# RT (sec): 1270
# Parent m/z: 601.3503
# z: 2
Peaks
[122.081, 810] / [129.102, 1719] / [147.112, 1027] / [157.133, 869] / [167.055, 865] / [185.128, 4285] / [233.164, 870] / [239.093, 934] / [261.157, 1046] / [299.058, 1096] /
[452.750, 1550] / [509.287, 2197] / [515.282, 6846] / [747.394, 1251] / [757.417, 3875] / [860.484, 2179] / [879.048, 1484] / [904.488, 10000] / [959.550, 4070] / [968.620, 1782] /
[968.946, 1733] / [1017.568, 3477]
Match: ALIFNKPEAAK
Confidence: 0.99
Modified residues: none
Explained intensity: 70%
From protein: Ankyrin repeat-containing protein (SS50377_12106, V6LT10)
Location: 80-90
Residues whose order the peaks leave open: A1-L2, N5-K6, P7-A10
Fragment annotation: 904.488 [y8] | 515.282 [y5] | 185.128 [b2] | 757.417 [y7] | 1017.568 [y9] | 509.287 [y9^2] | 129.102 [y1-H2O] | 452.750 [y8^2] | 261.157 [internal-IF] | 147.112 [y1] | 233.164 [internal-IF-CO] | 157.133 [a2]

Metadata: This sample is of Spironucleus salmonicida origin. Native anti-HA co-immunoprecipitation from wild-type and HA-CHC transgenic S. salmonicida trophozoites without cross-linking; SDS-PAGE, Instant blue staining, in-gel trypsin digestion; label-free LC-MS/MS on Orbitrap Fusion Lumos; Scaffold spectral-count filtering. Recorded for this sample: extract: native anti-HA co-immunoprecipitation eluate. Digestion was done with trypsin. Data were collected on Orbitrap Fusion Lumos.